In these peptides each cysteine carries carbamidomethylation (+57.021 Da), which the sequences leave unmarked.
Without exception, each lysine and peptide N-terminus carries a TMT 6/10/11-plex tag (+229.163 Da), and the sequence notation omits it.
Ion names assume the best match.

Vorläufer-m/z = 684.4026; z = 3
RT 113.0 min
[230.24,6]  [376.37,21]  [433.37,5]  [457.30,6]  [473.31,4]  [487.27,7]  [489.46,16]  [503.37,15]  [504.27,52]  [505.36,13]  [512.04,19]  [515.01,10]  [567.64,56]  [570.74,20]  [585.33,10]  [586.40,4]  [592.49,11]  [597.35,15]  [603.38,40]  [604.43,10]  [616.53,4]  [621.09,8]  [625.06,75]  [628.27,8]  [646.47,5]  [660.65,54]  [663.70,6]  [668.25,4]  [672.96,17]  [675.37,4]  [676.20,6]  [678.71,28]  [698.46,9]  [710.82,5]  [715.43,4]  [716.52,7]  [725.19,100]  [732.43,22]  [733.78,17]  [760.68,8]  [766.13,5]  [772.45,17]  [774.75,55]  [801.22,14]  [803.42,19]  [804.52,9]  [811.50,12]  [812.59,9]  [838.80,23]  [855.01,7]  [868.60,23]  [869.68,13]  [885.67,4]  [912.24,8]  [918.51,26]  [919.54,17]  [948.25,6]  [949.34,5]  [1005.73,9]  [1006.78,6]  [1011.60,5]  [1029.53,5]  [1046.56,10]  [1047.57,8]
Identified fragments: 376.37 y1 | 487.27 y2-17 | 503.37 b7^2 | 504.27 y2 | 505.36 y2 M+1 | 567.64 b8^2 | 585.33 b3 | 592.49 y8^2 | 603.38 y3 | 604.43 y3 M+1 | 621.09 y9^2 | 625.06 b9^2 | 660.65 b10^2 | 678.71 prec-18^3 | 698.46 b4 | 715.43 y4-17 | 725.19 b11^2 | 732.43 y4 | 733.78 y11^2 | 774.75 b12^2 | 803.42 y5 | 804.52 y5 M+1 | 811.50 b5 | 838.80 b13^2 | 855.01 y13^2 | 868.60 b6 | 869.68 b6 M+1 | 918.51 y6 | 919.54 y6 M+1 | 1005.73 b7 | 1006.78 b7 M+1 | 1029.53 y7-17 | 1046.56 y7 | 1047.57 y7 M+1
Sequence: ILELLGHQDAEVQK
Chance of being right: 99%
Molecular formula: C86[13C]8H157N21[15N]2O27 | Monoisotopic mass: 2050.1828 Da | Share of listed intensity explained: 76% | Bond coverage: 12 of 13 | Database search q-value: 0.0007 | Protein: V-type proton ATPase subunit H (PAPYR_4911, A0ABQ8UIR4) | Protein's organism: Paratrimastix pyriformis | Order not fixed by the main ion series: L2-E3

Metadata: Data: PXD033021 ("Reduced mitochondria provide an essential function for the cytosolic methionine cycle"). Organism(s): Paratrimastix pyriformis. Sample conditions: material: cells; tmt channels: differential centrifugation subcellular fractions (LOPIT). Digestion protease: trypsin. Precursors were fragmented using CID; instrument: Orbitrap Fusion. Low-resolution MS/MS; allow 0.5 m/z on fragment masses.